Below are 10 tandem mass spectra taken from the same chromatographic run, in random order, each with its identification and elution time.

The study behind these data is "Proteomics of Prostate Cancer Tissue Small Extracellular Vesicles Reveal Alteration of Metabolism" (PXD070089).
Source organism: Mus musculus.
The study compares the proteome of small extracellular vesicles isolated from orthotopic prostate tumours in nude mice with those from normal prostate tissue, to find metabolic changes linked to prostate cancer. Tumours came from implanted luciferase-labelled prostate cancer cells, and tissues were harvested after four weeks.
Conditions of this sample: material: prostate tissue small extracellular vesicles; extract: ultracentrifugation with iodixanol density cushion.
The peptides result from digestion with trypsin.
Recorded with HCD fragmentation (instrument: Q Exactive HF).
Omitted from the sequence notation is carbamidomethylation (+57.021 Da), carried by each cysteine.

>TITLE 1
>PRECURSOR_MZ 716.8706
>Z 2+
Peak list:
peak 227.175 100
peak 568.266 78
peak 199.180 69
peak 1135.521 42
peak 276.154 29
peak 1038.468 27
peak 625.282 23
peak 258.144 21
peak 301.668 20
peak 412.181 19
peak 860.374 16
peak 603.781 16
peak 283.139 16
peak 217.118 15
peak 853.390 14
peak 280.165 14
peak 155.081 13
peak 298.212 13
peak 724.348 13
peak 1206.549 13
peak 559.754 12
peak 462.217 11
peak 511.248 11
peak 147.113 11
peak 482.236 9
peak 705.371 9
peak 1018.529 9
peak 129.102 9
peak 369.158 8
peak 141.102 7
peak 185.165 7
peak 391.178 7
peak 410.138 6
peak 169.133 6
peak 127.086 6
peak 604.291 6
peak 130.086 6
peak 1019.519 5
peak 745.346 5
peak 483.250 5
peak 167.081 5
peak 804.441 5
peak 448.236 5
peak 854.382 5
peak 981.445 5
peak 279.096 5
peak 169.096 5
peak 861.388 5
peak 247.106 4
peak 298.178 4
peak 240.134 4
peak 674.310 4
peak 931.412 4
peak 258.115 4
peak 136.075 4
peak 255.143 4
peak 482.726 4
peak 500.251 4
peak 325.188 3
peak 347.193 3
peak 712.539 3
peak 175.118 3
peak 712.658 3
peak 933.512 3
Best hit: LLAPGQEVYADEK
Probability: 0.99
Ion assignments: {"127.086": "int(PG-CO)", "129.102": "y_1-H2O", "130.086": "y_1-NH3", "136.075": "Y immonium", "141.102": "int(AP-CO)", "147.113": "y_1", "155.081": "int(PG)", "169.096": "int(AP)", "199.180": "a_2", "227.175": "b_2", "258.144": "y_2-H2O", "276.154": "y_2", "283.139": "int(PGQ)", "298.212": "b_3", "391.178": "y_3", "412.181": "int(PGQE)", "462.217": "y_4", "511.248": "int(PGQEV)", "559.754": "y_10-NH3^2", "568.266": "y_10^2", "603.781": "y_11^2", "625.282": "y_5", "674.310": "int(PGQEVY)", "724.348": "y_6", "853.390": "y_7", "981.445": "y_8", "1038.468": "y_9", "1135.521": "y_10", "1206.549": "y_11"}
Eluted at 27.7 min

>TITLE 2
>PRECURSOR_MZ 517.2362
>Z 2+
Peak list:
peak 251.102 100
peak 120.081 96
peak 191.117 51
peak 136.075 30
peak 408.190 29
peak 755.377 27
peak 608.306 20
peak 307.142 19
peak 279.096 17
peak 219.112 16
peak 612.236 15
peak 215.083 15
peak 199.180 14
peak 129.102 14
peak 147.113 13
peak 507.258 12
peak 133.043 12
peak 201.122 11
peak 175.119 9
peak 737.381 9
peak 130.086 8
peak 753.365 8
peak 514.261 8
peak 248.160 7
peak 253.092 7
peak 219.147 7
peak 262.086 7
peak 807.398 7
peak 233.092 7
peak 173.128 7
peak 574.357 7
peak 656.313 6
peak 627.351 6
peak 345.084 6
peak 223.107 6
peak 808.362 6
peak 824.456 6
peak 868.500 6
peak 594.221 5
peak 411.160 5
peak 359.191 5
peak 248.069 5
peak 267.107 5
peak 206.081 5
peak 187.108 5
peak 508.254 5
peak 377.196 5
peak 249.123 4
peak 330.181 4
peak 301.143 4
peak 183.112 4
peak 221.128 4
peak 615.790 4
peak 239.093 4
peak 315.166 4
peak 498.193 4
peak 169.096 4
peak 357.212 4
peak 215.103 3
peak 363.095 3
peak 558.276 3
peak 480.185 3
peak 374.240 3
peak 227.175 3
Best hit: DYFTVTCK
Probability: 0.99
Ion assignments: {"120.081": "F immonium", "129.102": "y_1-H2O", "130.086": "y_1-NH3", "133.043": "C(cam) immonium", "136.075": "Y immonium", "147.113": "y_1", "173.128": "int(TV-CO)", "183.112": "int(TV-H2O)", "201.122": "int(TV)", "221.128": "int(FT-CO)", "249.123": "int(FT)", "251.102": "a_2", "262.086": "int(TC)", "279.096": "b_2", "307.142": "y_2", "408.190": "y_3", "507.258": "y_4", "608.306": "y_5", "755.377": "y_6"}
Eluted at 28.4 min

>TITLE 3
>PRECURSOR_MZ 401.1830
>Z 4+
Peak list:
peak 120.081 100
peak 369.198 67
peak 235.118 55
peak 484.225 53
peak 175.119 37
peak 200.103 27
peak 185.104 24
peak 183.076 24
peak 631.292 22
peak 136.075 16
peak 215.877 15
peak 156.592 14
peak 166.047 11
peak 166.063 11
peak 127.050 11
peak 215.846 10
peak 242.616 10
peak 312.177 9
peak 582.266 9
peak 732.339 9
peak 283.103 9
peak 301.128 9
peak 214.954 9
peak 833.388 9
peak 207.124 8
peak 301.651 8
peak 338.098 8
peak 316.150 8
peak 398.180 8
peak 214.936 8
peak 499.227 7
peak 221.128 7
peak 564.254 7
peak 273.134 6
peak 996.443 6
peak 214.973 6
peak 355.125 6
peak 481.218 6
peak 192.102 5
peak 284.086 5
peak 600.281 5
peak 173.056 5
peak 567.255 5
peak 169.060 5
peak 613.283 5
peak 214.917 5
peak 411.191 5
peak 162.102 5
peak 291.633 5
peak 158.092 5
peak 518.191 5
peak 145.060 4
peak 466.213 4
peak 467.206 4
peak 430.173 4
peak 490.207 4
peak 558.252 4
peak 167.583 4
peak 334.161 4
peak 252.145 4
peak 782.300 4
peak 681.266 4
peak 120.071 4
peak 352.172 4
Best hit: AQGDPHYTTFDGHR
Probability: 0.99
Ion assignments: {"120.081": "F immonium", "136.075": "Y immonium", "145.060": "int(GD-CO)", "156.592": "y_2^2", "158.092": "y_1-NH3", "173.056": "int(GD)", "175.119": "y_1", "183.076": "b_2-NH3", "185.104": "y_3^2", "200.103": "b_2", "207.124": "int(PH-CO)", "235.118": "int(PH)", "242.616": "y_4^2", "273.134": "int(HY-CO)", "301.128": "int(HY)", "312.177": "y_2", "316.150": "y_5^2", "352.172": "y_3-NH3", "355.125": "b_4-NH3", "369.198": "y_3", "398.180": "int(PHY)", "466.213": "y_4-H2O", "484.225": "y_4", "499.227": "int(PHYT)", "558.252": "y_9-H2O^2", "567.255": "y_9^2", "613.283": "y_5-H2O", "631.292": "y_5", "732.339": "y_6", "833.388": "y_7", "996.443": "y_8"}
Eluted at 13.6 min

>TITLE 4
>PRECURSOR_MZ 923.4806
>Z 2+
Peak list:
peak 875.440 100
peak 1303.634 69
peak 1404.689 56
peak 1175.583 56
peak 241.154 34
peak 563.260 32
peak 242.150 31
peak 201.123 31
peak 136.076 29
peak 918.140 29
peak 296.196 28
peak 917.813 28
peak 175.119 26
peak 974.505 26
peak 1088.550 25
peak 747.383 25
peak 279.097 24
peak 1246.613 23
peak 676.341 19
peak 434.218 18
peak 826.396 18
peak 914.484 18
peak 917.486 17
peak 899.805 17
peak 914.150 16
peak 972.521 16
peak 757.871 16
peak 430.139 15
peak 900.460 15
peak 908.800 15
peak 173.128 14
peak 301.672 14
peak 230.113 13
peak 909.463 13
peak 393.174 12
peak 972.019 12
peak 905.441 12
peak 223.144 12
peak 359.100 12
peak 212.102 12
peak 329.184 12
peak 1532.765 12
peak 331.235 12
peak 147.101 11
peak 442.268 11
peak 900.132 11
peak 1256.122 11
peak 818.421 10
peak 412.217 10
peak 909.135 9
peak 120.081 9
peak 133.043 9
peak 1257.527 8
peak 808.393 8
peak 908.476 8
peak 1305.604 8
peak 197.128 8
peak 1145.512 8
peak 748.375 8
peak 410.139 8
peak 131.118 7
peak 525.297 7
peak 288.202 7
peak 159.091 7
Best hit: LSLQTGASNVGAAIEQMR
Probability: 0.99
Ion assignments: {"173.128": "a_2", "175.119": "y_1", "201.123": "b_2", "212.102": "int(QT-H2O)", "230.113": "int(QT)", "242.150": "int(LQ)", "296.196": "b_3-H2O", "329.184": "int(SLQ)", "434.218": "y_3", "442.268": "b_4", "525.297": "b_5-H2O", "563.260": "y_4", "676.341": "y_5", "747.383": "y_6", "757.871": "y_15-H2O^2", "818.421": "y_7", "875.440": "y_8", "914.484": "precursor-H2O^2", "974.505": "y_9", "1088.550": "y_10", "1175.583": "y_11", "1246.613": "y_12", "1303.634": "y_13", "1404.689": "y_14", "1532.765": "y_15"}
Eluted at 46.4 min

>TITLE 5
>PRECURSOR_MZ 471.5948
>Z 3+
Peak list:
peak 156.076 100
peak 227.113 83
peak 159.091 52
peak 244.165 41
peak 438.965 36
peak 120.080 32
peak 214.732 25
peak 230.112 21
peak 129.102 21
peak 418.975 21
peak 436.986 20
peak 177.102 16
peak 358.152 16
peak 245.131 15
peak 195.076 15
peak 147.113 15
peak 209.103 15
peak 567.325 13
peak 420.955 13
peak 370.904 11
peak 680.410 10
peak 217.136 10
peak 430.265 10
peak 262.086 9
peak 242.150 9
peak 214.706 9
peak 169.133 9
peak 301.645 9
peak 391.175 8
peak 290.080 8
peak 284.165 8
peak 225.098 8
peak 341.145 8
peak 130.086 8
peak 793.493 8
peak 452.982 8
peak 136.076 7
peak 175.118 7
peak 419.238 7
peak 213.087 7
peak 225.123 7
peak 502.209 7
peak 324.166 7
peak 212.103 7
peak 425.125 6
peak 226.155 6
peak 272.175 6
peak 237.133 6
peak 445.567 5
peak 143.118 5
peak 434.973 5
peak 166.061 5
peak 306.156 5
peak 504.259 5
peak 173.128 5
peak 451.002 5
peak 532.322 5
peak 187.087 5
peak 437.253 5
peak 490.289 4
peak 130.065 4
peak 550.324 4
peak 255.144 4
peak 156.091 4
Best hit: TQGFWLIHSVPK
Probability: 0.99
Ion assignments: {"120.080": "F immonium", "129.102": "y_1-H2O", "130.086": "y_1-NH3", "147.113": "y_1", "159.091": "W immonium", "212.103": "b_2-H2O", "213.087": "b_2-NH3", "226.155": "y_2-H2O", "230.112": "b_2", "244.165": "y_2", "284.165": "y_5^2", "306.156": "int(HSV-H2O)", "324.166": "int(HSV)", "391.175": "int(GFW)", "430.265": "y_4", "437.253": "int(IHSV)", "490.289": "y_8^2", "504.259": "int(GFWL)", "567.325": "y_5", "680.410": "y_6", "793.493": "y_7"}
Eluted at 41.2 min

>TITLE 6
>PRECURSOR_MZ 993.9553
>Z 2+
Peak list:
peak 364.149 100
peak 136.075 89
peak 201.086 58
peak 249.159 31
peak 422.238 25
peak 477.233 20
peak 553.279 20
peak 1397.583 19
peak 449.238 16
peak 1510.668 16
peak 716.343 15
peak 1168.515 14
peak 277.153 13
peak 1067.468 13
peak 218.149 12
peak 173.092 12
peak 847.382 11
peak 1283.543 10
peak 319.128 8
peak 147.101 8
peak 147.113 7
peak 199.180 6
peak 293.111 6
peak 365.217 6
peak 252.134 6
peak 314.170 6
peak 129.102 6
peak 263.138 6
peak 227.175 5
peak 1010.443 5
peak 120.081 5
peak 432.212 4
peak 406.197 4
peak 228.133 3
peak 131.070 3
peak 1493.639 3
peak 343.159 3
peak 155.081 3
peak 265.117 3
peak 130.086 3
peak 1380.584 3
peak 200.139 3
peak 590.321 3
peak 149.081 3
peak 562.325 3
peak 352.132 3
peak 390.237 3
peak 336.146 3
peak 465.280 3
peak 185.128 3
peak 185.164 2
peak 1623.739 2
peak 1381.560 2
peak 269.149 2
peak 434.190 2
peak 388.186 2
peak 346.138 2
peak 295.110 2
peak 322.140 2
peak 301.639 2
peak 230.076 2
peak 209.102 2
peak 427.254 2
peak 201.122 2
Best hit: AEYILNDTGYMYMGFAK
Probability: 0.99
Ion assignments: {"120.081": "F immonium", "129.102": "y_1-H2O", "130.086": "y_1-NH3", "136.075": "Y immonium", "147.113": "y_1", "173.092": "a_2", "199.180": "int(IL-CO)", "200.139": "y_2-H2O", "201.086": "b_2", "201.122": "y_2-NH3", "218.149": "y_2", "227.175": "int(IL)", "228.133": "int(LN)", "230.076": "int(ND)", "249.159": "int(YI-CO)", "265.117": "int(EY-CO)", "277.153": "int(YI)", "293.111": "int(EY)", "295.110": "int(YM)", "322.140": "int(TGY)", "343.159": "int(LND)", "346.138": "b_3-H2O", "352.132": "int(GYM)", "364.149": "b_3", "365.217": "y_3", "388.186": "int(EYI-H2O)", "390.237": "int(YIL)", "406.197": "int(EYI)", "422.238": "y_4", "449.238": "a_4", "477.233": "b_4", "553.279": "y_5", "562.325": "a_5", "590.321": "b_5", "716.343": "y_6", "847.382": "y_7", "1010.443": "y_8", "1067.468": "y_9", "1168.515": "y_10", "1283.543": "y_11", "1397.583": "y_12", "1493.639": "y_13-NH3", "1510.668": "y_13", "1623.739": "y_14"}
Eluted at 52.4 min

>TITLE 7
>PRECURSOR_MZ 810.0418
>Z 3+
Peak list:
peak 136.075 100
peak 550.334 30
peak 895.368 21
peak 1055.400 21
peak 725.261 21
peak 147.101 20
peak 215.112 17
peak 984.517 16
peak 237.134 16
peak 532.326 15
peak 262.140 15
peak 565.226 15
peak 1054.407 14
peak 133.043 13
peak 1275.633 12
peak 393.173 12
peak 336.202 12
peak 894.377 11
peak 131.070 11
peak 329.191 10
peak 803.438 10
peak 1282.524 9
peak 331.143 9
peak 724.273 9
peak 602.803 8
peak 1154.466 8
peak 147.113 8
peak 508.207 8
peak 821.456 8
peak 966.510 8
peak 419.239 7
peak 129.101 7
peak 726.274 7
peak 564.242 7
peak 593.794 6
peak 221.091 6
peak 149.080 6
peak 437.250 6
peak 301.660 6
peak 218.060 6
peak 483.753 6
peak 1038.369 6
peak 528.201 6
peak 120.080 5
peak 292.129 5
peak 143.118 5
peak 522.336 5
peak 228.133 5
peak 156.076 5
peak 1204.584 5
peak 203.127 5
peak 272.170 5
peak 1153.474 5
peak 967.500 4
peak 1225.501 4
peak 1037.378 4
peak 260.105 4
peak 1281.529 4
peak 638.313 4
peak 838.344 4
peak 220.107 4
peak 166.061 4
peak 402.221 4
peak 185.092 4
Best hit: VHVTLPSSYYGAVCGLCGNMDK
Probability: 0.99
Ion assignments: {"129.101": "y_1-H2O", "133.043": "C(cam) immonium", "136.075": "Y immonium", "147.113": "y_1", "185.092": "int(PS)", "218.060": "int(CG)", "221.091": "int(YG)", "228.133": "int(GAV)", "237.134": "b_2", "260.105": "int(VC)", "262.140": "y_2", "292.129": "int(YGA)", "331.143": "int(AVC)", "336.202": "b_3", "393.173": "y_3", "402.221": "b_8-H2O^2", "419.239": "b_4-H2O", "437.250": "b_4", "483.753": "b_9-H2O^2", "522.336": "a_5", "532.326": "b_5-H2O", "550.334": "b_5", "564.242": "y_5", "593.794": "b_11-H2O^2", "602.803": "b_11^2", "638.313": "b_12^2", "724.273": "y_6", "803.438": "b_8-H2O", "821.456": "b_8", "894.377": "y_8", "966.510": "b_9-H2O", "984.517": "b_9", "1037.378": "y_9-NH3", "1054.407": "y_9", "1153.474": "y_10", "1204.584": "b_11", "1275.633": "b_12", "1281.529": "y_12"}
Eluted at 43.5 min

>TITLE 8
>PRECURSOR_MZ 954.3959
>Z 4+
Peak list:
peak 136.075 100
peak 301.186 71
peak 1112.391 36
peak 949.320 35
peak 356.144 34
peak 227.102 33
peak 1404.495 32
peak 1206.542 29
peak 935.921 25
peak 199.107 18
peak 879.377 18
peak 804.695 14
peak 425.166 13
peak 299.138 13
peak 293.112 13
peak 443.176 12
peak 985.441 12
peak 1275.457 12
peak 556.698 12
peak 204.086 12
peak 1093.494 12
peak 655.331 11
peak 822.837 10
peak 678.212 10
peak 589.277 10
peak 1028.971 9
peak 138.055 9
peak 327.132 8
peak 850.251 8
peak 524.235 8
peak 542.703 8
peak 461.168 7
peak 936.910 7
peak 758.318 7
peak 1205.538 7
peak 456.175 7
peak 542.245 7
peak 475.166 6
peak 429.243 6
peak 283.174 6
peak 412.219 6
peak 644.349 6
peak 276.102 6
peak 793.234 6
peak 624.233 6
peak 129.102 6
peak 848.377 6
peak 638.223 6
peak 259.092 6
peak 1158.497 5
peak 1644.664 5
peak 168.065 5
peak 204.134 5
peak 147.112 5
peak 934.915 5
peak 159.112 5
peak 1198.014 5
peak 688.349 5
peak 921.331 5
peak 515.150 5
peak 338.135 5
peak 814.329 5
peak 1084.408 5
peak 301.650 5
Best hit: CGCHYNGVYYEPEESVLIENCQQHCVCQPGK
Probability: 0.90
Ion assignments: {"129.102": "y_1-H2O", "136.075": "Y immonium", "147.112": "y_1", "199.107": "int(EP-CO)", "204.134": "y_2", "227.102": "int(EP)", "259.092": "int(EE)", "283.174": "y_3-H2O", "293.112": "int(YE)", "299.138": "int(YY-CO)", "301.186": "y_3", "327.132": "int(YY)", "338.135": "int(EPE-H2O)", "356.144": "int(EPE)", "412.219": "y_4-NH3", "429.243": "y_4", "443.176": "int(PEES)", "456.175": "int(YYE)", "515.150": "b_4", "542.245": "int(PEESV)", "589.277": "y_5", "655.331": "int(PEESVL)", "678.212": "b_5", "688.349": "y_6", "758.318": "y_12^2", "804.695": "y_20^3", "814.329": "y_13-NH3^2", "822.837": "y_13^2", "848.377": "y_7", "879.377": "y_14^2", "935.921": "y_15^2", "985.441": "y_8", "1028.971": "y_17^2", "1093.494": "y_18^2", "1198.014": "y_20-NH3^2", "1206.542": "y_20^2", "1644.664": "y_13"}
Eluted at 35.9 min

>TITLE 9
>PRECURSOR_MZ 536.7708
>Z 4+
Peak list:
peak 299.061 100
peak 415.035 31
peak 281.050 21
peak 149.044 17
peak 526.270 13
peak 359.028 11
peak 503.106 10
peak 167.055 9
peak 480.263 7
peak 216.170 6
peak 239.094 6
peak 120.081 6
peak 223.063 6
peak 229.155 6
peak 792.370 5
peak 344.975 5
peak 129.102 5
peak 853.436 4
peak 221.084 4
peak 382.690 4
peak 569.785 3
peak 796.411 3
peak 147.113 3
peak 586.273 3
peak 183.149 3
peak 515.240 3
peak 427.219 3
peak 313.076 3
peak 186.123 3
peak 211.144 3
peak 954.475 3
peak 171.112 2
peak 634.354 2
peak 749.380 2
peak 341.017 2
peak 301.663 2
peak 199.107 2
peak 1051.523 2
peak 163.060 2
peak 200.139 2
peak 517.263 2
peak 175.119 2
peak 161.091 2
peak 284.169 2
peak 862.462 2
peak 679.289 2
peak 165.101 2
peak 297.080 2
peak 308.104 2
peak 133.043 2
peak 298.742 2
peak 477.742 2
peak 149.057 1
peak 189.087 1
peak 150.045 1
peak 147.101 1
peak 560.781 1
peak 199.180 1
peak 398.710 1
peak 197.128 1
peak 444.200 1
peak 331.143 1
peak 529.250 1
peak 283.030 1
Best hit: GKEFCGLITSPTGPLAACHK
Probability: 0.99
Ion assignments: {"120.081": "F immonium", "129.102": "y_1-H2O", "133.043": "C(cam) immonium", "147.113": "y_1", "186.123": "b_2", "284.169": "y_2", "331.143": "b_6-H2O^2", "398.710": "y_7^2", "427.219": "y_8^2", "444.200": "y_3", "477.742": "y_9^2", "515.240": "y_4", "517.263": "y_10-H2O^2", "526.270": "y_10^2", "560.781": "y_11-H2O^2", "569.785": "y_11^2", "586.273": "y_5", "679.289": "b_6", "792.370": "b_7", "796.411": "y_7", "853.436": "y_8", "954.475": "y_9", "1051.523": "y_10"}
Eluted at 33.4 min

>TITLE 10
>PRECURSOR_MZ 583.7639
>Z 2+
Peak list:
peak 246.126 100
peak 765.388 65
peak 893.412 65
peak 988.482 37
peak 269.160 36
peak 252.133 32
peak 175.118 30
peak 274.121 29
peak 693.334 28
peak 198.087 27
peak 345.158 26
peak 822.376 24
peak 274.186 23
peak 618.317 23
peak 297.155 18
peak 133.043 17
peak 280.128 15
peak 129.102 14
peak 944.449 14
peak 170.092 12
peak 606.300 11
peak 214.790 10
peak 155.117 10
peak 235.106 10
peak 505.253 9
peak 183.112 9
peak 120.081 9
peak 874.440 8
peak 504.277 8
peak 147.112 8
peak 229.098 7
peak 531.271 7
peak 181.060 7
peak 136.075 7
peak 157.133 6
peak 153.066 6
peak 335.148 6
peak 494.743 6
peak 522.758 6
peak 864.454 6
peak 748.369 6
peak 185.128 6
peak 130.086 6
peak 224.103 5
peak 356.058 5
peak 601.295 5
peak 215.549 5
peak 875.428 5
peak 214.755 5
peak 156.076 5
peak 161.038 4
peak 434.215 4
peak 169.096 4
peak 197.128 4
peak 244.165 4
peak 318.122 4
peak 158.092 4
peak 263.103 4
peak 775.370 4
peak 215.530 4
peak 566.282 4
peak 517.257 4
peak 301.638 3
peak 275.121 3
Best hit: CLAESTAVCR
Probability: 0.90
Ion assignments: {"133.043": "a_1", "157.133": "int(LA-CO)", "158.092": "y_1-NH3", "175.118": "y_1", "185.128": "int(LA)", "246.126": "a_2", "274.121": "b_2", "318.122": "y_2-NH3", "335.148": "y_2", "345.158": "b_3", "434.215": "y_3", "494.743": "y_9-H2O^2", "505.253": "y_4", "606.300": "y_5", "693.334": "y_6", "822.376": "y_7", "893.412": "y_8", "988.482": "y_9-H2O"}
Eluted at 17.1 min